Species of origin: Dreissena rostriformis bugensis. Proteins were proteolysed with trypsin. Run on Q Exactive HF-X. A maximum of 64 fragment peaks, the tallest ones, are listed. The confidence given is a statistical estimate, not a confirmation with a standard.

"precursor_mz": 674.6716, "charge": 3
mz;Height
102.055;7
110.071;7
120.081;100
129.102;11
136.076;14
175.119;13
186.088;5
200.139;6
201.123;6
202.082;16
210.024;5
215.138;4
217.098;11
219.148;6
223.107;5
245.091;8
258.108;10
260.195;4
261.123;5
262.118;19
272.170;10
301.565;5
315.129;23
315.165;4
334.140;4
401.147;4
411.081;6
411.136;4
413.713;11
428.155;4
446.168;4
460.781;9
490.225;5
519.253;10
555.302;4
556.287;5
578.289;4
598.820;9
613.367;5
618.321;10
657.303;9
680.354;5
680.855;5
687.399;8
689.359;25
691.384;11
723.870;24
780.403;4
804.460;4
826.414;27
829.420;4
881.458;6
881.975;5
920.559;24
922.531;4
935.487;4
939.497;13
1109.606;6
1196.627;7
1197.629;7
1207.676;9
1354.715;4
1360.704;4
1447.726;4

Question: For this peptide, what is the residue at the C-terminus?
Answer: It is arginine (R).

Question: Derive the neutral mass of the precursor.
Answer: 2020.993 Da, which is the difference m/z − 1.00728 multiplied by 3.

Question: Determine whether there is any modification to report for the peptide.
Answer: None to report.

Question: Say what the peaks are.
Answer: y1 at 175.12; y4 at 519.25; y5 at 618.32; y6 at 689.36; y7 at 826.41; y7++ at 413.71; y8 at 939.50; y10 at 1109.61; y10++ at 555.30; y11 at 1196.63; y11++ at 598.82; y12++ at 680.35; y13++ at 723.87; y14++ at 780.40; b2 at 262.12; b2-NH3 at 245.09; b4-NH3 at 446.17; internal IS at 201.12; internal NS at 202.08; internal SNI at 315.17; imm. H at 110.07; imm. F at 120.08; imm. Y at 136.08; y12++ isotope at 680.86; y11 isotope at 1197.63

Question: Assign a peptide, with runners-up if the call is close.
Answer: FNSNISYSGLLHAVTQDR - almost certain, 99%

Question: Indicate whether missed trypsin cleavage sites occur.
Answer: Zero missed sites.

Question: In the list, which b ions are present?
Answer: b2.

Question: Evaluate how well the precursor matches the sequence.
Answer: The calculated m/z comes out at 674.6728, for an error of -1.8 ppm.

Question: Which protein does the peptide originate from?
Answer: J domain-containing protein (DPMN_061589, A0A9D4C7B0, Dreissena polymorpha), residues 400 to 417.